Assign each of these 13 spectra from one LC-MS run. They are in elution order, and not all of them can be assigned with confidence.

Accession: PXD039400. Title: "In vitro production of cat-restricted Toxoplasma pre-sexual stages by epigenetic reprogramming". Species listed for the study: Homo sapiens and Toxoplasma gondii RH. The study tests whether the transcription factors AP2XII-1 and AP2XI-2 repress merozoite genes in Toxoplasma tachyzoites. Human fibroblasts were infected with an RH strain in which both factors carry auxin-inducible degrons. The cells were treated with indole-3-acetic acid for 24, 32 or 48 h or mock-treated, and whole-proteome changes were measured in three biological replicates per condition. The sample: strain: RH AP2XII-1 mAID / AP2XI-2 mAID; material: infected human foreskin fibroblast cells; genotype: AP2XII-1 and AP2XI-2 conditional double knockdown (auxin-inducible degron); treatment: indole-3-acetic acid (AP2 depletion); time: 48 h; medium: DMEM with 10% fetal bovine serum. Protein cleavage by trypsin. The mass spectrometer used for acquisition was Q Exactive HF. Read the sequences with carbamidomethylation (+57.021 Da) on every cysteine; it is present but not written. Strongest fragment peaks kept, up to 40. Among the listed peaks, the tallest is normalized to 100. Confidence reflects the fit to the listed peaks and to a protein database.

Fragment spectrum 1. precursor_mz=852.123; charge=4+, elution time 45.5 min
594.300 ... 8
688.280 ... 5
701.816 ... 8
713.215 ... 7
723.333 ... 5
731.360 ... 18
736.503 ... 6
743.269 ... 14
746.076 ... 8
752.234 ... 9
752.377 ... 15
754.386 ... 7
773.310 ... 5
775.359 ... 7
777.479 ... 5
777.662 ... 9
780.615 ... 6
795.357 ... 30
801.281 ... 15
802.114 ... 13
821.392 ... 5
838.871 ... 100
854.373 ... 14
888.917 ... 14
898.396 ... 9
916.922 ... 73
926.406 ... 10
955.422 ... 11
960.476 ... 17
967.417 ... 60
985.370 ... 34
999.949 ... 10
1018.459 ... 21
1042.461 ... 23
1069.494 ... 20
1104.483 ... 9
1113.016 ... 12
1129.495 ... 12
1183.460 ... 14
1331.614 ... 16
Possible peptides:
1. CPDAQN(+0.98)GGPSPTSTTTGVSGSNTTSSSHHYQQR [75%]
Peak identities:
  838.87 y15^2
  916.92 y17^2
  985.37 b10
  795.36 y14^2
  1042.46 y8
  731.36 y5
  1331.61 y11
  801.28 b8
  1183.46 b12
  1129.50 y9
  594.30 y4
  775.36 y22^3
  723.33 y12^2

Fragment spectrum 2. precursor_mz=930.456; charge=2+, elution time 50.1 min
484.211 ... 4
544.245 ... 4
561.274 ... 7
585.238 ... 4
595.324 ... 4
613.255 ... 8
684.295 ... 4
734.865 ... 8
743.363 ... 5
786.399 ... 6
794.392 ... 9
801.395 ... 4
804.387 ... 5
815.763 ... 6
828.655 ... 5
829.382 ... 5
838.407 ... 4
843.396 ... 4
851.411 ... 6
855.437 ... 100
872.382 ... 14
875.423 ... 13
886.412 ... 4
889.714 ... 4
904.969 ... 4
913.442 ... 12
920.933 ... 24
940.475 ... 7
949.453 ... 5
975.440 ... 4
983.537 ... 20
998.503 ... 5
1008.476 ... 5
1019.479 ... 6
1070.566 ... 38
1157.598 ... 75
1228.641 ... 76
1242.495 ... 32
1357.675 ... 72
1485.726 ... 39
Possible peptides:
1. SANTQEASSKPYSVAYR via the M+1 peak [99%]
Formula: C79H123N23O29; Calculated mass: 1857.8857 Da; Backbone bonds with an ion: 8 of 16
Peak identities:
  855.44 y7
  1228.64 y11
  1157.60 y10
  1357.68 y12
  1485.73 y13
  1070.57 y9
  920.93 precursor-18^2
  983.54 y8
  734.87 y13-17^2
  613.26 b6-18
  743.36 y13^2
  484.21 b5-18
  838.41 y7-17
  684.30 b7-18
  595.32 y5

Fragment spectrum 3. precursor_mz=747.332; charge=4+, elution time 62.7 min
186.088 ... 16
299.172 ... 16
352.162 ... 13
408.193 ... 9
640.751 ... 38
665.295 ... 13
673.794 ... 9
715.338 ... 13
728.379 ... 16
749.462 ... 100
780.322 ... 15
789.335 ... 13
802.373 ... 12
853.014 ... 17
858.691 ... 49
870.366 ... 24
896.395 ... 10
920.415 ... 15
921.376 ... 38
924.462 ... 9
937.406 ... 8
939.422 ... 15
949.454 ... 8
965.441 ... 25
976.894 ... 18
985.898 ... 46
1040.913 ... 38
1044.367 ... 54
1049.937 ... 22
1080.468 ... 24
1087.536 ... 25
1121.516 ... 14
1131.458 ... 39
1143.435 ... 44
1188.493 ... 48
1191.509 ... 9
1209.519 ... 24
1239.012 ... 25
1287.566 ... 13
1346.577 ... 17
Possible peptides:
1. GQILPTNYQETYCAHEDGKDAADTCK via the M+1 peak [98%]
Formula: C124H189N35O47S2; Calculated mass: 2984.2917 Da; Backbone bonds with an ion: 17 of 25; Taxon: Toxoplasma gondii
Peak identities:
  858.69 y22^3
  1188.49 y20^2
  985.90 y17^2
  1131.46 y19^2
  1040.91 y18-18^2
  921.38 y16^2
  965.44 y9
  1239.01 y21^2
  1080.47 y10
  1209.52 y11
  1049.94 y18^2
  976.89 y17-18^2
  1346.58 y12
  186.09 b2
  299.17 b3
  780.32 y7
  665.30 y6
  789.34 y14^2
  896.40 y23^3
  408.19 y3
  673.79 y12^2
  1191.51 y11-18

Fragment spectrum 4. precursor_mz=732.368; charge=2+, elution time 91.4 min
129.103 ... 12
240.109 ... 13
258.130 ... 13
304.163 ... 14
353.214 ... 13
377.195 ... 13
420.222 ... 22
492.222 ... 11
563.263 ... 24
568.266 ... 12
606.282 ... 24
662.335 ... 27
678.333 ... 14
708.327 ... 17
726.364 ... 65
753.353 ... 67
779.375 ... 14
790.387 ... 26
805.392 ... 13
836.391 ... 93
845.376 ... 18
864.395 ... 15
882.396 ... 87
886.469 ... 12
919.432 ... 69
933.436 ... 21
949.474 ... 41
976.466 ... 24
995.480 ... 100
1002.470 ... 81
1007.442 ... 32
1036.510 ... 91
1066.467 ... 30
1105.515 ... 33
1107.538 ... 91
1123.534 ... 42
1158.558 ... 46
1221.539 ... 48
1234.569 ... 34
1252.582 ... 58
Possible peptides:
1. GVAQASLGAAFADER via the M+1 peak [98%]
Formula: C62H99N19O22; Calculated mass: 1461.7212 Da; Backbone bonds with an ion: 7 of 14; Taxon: Toxoplasma gondii
Peak identities:
  836.39 y8
  1107.54 y11
  1036.51 y10
  949.47 y9
  708.33 y6
  779.38 y7
  304.16 y2
  129.10 a2

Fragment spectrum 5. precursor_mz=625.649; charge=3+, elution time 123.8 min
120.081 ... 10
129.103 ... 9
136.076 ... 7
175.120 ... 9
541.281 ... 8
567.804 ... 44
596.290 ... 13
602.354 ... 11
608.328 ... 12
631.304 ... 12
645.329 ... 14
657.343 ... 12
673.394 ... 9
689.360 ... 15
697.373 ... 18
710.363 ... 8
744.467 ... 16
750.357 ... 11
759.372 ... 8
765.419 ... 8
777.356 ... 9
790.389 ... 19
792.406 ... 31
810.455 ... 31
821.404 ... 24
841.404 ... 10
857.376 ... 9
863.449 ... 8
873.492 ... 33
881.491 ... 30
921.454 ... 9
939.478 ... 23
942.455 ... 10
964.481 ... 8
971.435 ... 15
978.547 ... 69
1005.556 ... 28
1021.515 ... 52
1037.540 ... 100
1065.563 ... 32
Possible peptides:
1. GANKDEGHSPALEFFVR via the M+1 peak [90%]
Formula: C83H124N24O26; Calculated mass: 1872.9119 Da; Backbone bonds with an ion: 5 of 16; Taxon: Toxoplasma gondii
Peak identities:
  978.55 y8
  810.46 y6
  881.49 y7
  697.37 y5
  841.40 b16-18^2
  120.08 imm(F)
  175.12 y1

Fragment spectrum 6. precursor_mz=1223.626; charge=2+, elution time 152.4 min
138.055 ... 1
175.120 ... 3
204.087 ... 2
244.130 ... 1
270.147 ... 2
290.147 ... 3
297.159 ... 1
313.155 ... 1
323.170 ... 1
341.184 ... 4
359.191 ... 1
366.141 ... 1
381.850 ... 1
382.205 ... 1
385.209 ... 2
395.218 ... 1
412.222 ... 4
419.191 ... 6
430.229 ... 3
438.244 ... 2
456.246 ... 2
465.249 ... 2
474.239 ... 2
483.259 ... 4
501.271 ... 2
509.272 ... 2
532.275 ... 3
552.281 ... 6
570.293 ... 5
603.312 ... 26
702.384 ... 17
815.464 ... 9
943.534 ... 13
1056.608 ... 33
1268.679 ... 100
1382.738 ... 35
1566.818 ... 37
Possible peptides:
1. SVTAAASVQTM(+15.99)NPDLQIVALEDR via the M+1 peak [98%]
Formula: C102H173N29O38S; Calculated mass: 2444.2217 Da; Backbone bonds with an ion: 14 of 22
Peak identities:
  1268.68 y11
  1566.82 y14-64
  1382.74 y12
  1056.61 y9
  603.31 y5
  702.38 y6
  943.53 y8
  815.46 y7
  419.19 y3
  570.29 b7-18
  341.18 b4-18
  412.22 b5-18
  483.26 b6-18
  532.28 y4
  430.23 b5
  290.15 y2
  175.12 y1
  501.27 b6
  270.15 b3-18
  359.19 b4
  244.13 int(TAA)

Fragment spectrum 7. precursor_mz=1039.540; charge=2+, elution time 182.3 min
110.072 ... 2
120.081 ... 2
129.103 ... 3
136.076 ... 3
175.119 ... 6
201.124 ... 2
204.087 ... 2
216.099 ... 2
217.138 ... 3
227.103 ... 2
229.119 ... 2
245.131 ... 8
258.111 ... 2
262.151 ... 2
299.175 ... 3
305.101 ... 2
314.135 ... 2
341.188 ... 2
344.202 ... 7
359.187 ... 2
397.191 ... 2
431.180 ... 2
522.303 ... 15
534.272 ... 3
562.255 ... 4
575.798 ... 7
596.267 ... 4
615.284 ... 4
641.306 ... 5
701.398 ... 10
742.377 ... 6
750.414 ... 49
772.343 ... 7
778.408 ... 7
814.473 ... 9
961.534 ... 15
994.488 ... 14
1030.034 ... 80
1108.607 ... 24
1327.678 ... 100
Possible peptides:
1. IMVVQNIEREDVEFISR via the M+1 peak [98%]
Formula: C90H149N25O29S; Calculated mass: 2076.0674 Da; Backbone bonds with an ion: 8 of 16; Taxon: Toxoplasma gondii
Peak identities:
  1327.68 b11
  1030.03 precursor-18^2
  750.41 y6
  522.30 y4
  994.49 y8
  245.13 b2
  344.20 b3
  575.80 y9^2
  175.12 y1
  217.14 a2
  201.12 int(IS)
  229.12 int(VE)
  120.08 imm(F)
  262.15 y2

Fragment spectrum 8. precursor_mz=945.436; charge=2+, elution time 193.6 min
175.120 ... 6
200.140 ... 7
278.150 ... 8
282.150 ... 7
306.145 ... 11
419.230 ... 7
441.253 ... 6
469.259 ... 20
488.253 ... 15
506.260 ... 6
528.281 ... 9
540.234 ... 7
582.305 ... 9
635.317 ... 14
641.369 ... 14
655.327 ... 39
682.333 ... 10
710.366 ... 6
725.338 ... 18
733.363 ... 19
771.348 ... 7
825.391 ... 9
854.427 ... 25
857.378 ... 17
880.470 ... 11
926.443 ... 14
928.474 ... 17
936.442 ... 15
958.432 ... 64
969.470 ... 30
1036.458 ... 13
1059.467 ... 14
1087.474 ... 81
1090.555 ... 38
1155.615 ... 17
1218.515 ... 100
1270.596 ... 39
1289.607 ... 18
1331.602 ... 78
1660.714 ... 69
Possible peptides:
1. QVAEELMETSDADFFR via the M+2 peak [99%]
Formula: C81H122N20O30S; Calculated mass: 1886.8356 Da; Backbone bonds with an ion: 9 of 15; Taxon: Toxoplasma gondii
Peak identities:
  1218.52 y10
  1087.47 y9
  1331.60 y11
  1660.71 y14
  958.43 y8
  655.33 y5
  469.26 y3
  857.38 y7
  540.23 b5-17
  200.14 a2
  175.12 y1

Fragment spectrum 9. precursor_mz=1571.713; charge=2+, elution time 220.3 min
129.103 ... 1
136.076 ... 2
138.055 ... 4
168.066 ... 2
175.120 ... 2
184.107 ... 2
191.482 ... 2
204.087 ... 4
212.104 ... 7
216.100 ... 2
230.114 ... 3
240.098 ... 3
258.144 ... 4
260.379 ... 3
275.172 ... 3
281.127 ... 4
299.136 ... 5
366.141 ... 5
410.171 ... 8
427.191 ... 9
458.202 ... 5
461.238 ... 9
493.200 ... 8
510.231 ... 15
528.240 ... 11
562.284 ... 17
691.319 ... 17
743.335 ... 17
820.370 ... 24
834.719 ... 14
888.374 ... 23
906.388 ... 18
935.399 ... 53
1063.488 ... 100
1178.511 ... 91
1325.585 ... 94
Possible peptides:
1. NPSQTQSYYTQFLEQFDKDEETGEQK via the M+2 peak [98%]
Formula: C136H198N34O52; Calculated mass: 3139.3894 Da; Backbone bonds with an ion: 15 of 25; Taxon: Toxoplasma gondii
Peak identities:
  1063.49 y9
  1325.59 y11
  1178.51 y10
  935.40 y8
  820.37 y7
  888.37 b8-18
  906.39 b8
  562.28 y5
  691.32 y6
  743.34 b7
  510.23 b5-18
  528.24 b5
  427.19 b4
  461.24 y4
  410.17 b4-17
  212.10 b2
  299.14 b3
  281.13 b3-18
  258.14 y2-17
  275.17 y2
  230.11 int(QT)
  136.08 imm(Y)
  216.10 int(SQ)
  184.11 a2
  129.10 y1-18

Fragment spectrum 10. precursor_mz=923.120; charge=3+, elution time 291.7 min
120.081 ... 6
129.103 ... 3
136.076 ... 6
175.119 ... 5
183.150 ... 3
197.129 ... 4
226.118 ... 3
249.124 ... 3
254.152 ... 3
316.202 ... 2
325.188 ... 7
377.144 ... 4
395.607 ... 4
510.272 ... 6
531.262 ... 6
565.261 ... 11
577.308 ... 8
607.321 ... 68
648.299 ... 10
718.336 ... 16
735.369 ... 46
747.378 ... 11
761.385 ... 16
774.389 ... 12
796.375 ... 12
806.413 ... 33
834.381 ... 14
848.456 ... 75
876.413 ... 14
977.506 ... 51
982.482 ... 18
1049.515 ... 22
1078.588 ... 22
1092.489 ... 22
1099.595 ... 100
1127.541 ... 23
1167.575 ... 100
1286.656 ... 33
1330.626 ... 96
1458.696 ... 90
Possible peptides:
1. ASYSGVSLFSNPVQYW(+3.99)EIQPSTFR [40%]
Peak identities:
  1167.58 y9
  1330.63 y10
  1458.70 y11
  848.46 y7
  607.32 y5
  977.51 y8
  735.37 y6
  1049.52 y17-18^2
  876.41 y14-17^2
  565.26 b6
  747.38 b8-18
  325.19 int(PVQ)
  510.27 y4
  120.08 imm(F)
  136.08 imm(Y)
  175.12 y1
  197.13 int(PV)
  249.12 int(TF)
  226.12 int(QP)

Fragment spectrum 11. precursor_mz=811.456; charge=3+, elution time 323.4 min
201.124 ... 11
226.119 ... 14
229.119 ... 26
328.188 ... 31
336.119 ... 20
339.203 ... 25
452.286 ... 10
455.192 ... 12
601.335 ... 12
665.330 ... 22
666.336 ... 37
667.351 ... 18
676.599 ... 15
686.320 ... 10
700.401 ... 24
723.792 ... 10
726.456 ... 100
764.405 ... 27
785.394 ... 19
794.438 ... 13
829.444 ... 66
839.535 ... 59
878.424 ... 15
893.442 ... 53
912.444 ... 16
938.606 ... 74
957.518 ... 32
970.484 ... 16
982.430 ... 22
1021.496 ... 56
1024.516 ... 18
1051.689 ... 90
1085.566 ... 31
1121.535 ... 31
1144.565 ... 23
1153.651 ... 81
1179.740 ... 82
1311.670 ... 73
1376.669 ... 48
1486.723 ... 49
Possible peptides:
1. YGDFVILYGSHQLVIPVLLER via the M+1 peak [90%]
Formula: C116H179N27O30; Calculated mass: 2430.3311 Da; Backbone bonds with an ion: 6 of 20; Taxon: Toxoplasma gondii
Peak identities:
  726.46 y6
  1051.69 y9
  1179.74 y10
  938.61 y8
  839.54 y7
  336.12 b3

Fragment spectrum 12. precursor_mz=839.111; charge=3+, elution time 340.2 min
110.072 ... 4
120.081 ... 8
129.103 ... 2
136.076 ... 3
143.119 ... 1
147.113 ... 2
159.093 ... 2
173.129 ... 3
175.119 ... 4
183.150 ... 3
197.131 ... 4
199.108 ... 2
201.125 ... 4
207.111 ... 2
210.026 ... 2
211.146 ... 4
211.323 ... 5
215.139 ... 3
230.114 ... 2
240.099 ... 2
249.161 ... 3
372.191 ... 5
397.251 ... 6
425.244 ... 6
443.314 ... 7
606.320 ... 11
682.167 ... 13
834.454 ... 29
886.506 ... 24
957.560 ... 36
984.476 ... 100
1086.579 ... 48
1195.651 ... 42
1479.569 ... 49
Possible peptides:
1. YLLHLNDDPFSLEAFLTQHLK via the M+1 peak [90%]
Formula: C118H176N28O33; Calculated mass: 2513.2955 Da; Backbone bonds with an ion: 6 of 20; Taxon: Toxoplasma gondii
Peak identities:
  984.48 b8
  1086.58 y9
  957.56 y8
  886.51 y7
  120.08 imm(F)
  397.25 y3
  110.07 imm(H)
  136.08 imm(Y)
  249.16 a2
  215.14 int(LT)
  129.10 y1-18
  147.11 y1

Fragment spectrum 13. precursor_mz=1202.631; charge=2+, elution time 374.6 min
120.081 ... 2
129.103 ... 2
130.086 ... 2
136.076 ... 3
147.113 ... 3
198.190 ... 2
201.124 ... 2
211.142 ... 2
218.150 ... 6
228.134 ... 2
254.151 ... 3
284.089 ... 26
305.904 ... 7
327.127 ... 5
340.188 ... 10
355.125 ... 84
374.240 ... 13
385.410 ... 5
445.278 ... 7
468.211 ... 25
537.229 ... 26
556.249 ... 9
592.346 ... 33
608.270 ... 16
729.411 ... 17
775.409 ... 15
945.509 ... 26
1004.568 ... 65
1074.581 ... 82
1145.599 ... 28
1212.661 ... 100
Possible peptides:
1. EN(-17.03)GALSAPLEQVHAAVELFAGVAK [40%]
Peak identities:
  355.13 b4
  1004.57 y10
  592.35 y6
  537.23 b6-18
  284.09 b3
  468.21 b5
  608.27 b7-18
  374.24 y4
  340.19 int(PLE)
  445.28 y5
  218.15 y2
  327.13 a4
  147.11 y1
  211.14 int(PL)
  228.13 int(QV)
  201.12 y2-17
  130.09 y1-17
  129.10 y1-18
  120.08 imm(F)